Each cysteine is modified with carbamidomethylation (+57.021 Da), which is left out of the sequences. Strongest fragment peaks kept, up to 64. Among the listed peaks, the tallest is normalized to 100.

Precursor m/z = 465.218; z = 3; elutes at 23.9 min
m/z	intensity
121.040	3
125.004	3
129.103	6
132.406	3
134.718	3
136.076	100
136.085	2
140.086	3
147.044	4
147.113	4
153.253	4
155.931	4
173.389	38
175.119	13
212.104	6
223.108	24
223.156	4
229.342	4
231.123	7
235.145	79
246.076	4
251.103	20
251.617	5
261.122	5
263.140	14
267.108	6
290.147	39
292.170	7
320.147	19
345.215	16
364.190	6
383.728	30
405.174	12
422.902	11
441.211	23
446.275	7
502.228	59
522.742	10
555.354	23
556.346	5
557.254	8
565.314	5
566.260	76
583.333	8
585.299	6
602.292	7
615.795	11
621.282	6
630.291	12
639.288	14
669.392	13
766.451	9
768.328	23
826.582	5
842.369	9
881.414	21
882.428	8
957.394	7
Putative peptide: YVSYLQ[Deamidated]HPN[Deamidated]DR
Conf.: 99%
Modifications: deamidation on Q6 and deamidation on N9
Molecular formula: C62H88N16O21
Cleavages seen: 10 of 10
Protein match: Menaquinol-cytochrome c reductase cytochrome c subunit (qcrC, A0A0D8FWD7)
Residues: 241-251
Taxon: Ferrimicrobium acidiphilum
Neutral mass: 1392.632 Da
Order taken from the database: none
Fragment ions:
  175.119 y1
  290.147 y2
  405.174 y3
  502.228 y4
  251.617 y4²⁺
  639.288 y5
  320.147 y5²⁺
  768.328 y6
  881.414 y7
  441.211 y7²⁺
  522.742 y8²⁺
  566.260 y9²⁺
  615.795 y10²⁺
  263.140 b2
  621.282 y5-H2O
  557.254 y9-H2O²⁺
  235.145 a2
  223.108 internal SY-CO
  251.103 internal SY
  267.108 internal Q[Deamidated]H
  364.190 internal SYL
  136.076 imm Y

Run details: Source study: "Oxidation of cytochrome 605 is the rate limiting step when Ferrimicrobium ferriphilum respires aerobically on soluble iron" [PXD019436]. Source species: Ferrimicrobium acidiphilum DSM 19497. Cells lysed in 1% SDS with sonication, reduced with TCEP, alkylated with iodoacetamide, chloroform-methanol precipitated, trypsin digested, SepPak cleaned, basic reverse phase fractionated into 12 fractions; nano C18 LC on Orbitrap Fusion, DDA HCD. Digestion protease: trypsin. Measured on Orbitrap Fusion (HCD).